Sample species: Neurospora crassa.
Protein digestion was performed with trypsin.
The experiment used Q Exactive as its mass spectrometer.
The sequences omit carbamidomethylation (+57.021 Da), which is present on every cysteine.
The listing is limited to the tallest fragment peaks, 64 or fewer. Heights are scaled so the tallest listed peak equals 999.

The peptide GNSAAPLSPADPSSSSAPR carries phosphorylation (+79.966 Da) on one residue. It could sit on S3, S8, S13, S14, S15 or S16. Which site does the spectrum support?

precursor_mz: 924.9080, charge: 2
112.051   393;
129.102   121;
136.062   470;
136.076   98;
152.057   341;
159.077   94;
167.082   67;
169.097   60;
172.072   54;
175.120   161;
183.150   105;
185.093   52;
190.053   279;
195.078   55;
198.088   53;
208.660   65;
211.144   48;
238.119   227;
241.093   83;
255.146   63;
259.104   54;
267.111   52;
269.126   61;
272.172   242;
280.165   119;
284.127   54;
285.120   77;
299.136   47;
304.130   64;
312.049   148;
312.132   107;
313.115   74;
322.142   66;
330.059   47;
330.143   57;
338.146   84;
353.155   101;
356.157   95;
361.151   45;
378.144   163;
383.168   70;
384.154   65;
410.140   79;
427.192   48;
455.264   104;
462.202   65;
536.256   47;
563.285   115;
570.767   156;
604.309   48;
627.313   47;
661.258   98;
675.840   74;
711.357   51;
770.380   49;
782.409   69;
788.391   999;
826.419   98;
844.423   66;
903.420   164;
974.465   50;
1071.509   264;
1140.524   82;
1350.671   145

The site is S8, that is, GNSAAPLS(ph)PADPSSSSAPR. S8 fits b3 at 259.104 and b4 at 330.143; the alternative, S3, fails to. S8, not S13, is consistent with y8 at 788.391, y9 at 903.420 and y11 at 1071.509. There is a fit between y8 at 788.391, y9 at 903.420 and y11 at 1071.509 and S8, and none between y8 at 788.391, y9 at 903.420 and y11 at 1071.509 and S14.

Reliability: 99%
Annotated peaks: 159.08 [int. SA], 167.08 [int. PS-H2O], 169.10 [int. AP], 172.07 [b2], 175.12 [y1], 183.15 [int. PL-CO], 185.09 [int. PS], 211.14 [int. PL], 241.09 [b3-H2O], 255.15 [y2-NH3], 259.10 [b3], 272.17 [y2], 284.13 [int. PAD], 312.13 [b4-H2O], 313.12 [b4-NH3], 330.14 [b4], 378.14 [int. PLS(ph)], 383.17 [b5-H2O], 384.15 [b5-NH3], 536.26 [y11^2], 570.77 [y12-H3PO4^2], 604.31 [y6], 627.31 [y13-H3PO4^2], 661.26 [int. PLS(ph)PAD], 675.84 [y14-H3PO4^2], 711.36 [y15-H3PO4^2], 770.38 [y8-H2O], 788.39 [y8], 903.42 [y9], 974.47 [y10], 1071.51 [y11], 1140.52 [y12-H3PO4], 1350.67 [y14-H3PO4]